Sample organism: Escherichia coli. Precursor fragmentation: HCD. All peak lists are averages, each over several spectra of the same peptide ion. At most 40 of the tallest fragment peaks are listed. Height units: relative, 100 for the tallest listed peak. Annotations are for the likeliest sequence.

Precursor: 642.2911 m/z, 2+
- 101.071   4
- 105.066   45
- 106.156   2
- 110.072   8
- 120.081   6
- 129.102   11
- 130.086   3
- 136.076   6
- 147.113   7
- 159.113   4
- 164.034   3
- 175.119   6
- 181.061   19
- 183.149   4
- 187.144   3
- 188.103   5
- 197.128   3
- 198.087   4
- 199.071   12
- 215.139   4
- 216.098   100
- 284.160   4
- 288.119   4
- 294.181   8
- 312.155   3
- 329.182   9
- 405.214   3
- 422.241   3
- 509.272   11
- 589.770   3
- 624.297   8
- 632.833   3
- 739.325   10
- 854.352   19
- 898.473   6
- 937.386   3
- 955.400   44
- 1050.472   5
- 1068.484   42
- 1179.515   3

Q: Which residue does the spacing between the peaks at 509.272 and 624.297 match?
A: The interval measures 115.025 and matches aspartate (D), residue mass 115.027.

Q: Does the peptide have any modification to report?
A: Negative.

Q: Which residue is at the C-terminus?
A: Lysine, i.e. K.

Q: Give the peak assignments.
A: y1 = 147.113 | y2 = 294.181 | y3 = 422.241 | y4 = 509.272 | y5 = 624.297 | y6 = 739.325 | y7 = 854.352 | y8 = 955.400 | y9 = 1068.484 | b2 = 216.098 | b3 = 329.182 | y1-H2O = 129.102 | y1-NH3 = 130.086 | y3-NH3 = 405.214 | y8-H2O = 937.386 | y9-H2O = 1050.472 | y10-NH3 = 1179.515 | y10-H2O++ = 589.770 | b2-H2O = 198.087 | b2-NH3 = 199.071 | b3-NH3 = 312.155 | a2 = 188.103 | internal-LT-CO = 187.144 | internal-LT-H2O = 197.128 | internal-LT = 215.139 | immonium Q = 101.071 | immonium F = 120.081

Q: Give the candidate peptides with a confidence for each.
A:
- SQLTDDDSQFK [almost certain, 99%]

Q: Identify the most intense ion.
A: You are looking at b2 at m/z 216.098, which corresponds to the first 2 residues (SQ), charge 1+.

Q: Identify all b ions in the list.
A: b2 and b3.